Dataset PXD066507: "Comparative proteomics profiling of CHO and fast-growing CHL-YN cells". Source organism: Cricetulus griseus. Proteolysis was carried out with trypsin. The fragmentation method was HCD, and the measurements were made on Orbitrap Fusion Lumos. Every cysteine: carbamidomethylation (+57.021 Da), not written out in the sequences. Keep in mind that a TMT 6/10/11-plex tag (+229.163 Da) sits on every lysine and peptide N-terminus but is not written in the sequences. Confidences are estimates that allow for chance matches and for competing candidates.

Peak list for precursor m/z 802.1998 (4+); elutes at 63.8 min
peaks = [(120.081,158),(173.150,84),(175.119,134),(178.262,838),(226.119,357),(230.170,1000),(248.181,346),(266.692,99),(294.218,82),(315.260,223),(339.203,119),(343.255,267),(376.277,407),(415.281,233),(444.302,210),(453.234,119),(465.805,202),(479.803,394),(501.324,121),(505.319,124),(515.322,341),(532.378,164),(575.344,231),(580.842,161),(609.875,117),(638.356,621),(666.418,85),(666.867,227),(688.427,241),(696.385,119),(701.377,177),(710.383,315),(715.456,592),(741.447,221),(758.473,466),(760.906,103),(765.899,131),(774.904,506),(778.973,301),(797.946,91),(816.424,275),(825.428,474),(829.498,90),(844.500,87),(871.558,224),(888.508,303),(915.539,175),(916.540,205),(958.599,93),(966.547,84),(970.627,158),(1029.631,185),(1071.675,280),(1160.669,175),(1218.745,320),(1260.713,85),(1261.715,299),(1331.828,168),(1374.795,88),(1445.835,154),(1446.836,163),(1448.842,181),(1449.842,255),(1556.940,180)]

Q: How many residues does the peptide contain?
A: The peptide is 22 residues long.

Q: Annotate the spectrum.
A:
120.08  immonium F
175.12  y1+
226.12  internal PQ
230.17  tag ion
266.69  y2++
294.22  b1++
339.20  internal PQL
415.28  b3++
479.80  b4++
515.32  b5++
532.38  y2+
580.84  b6++
609.88  y8++
638.36  b7++
666.42  y9++
666.87  b8++
701.38  b9-H2O++
710.38  b9++
741.45  y4-NH3+
758.47  y4+
765.90  b10-H2O++
774.90  b10++
778.97  y11++
797.95  precursor-NH3++++
816.42  b11-H2O++
825.43  b11++
829.50  y12++
871.56  y5+
958.60  b4+
970.63  y6+
1029.63  b5+
1071.68  y7+
1160.67  b6+
1218.75  y8+
1331.83  y9+
1556.94  y11+

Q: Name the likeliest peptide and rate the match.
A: KIEEAMDGSETPQLFTVLPEKR
Chance of being right: 0.99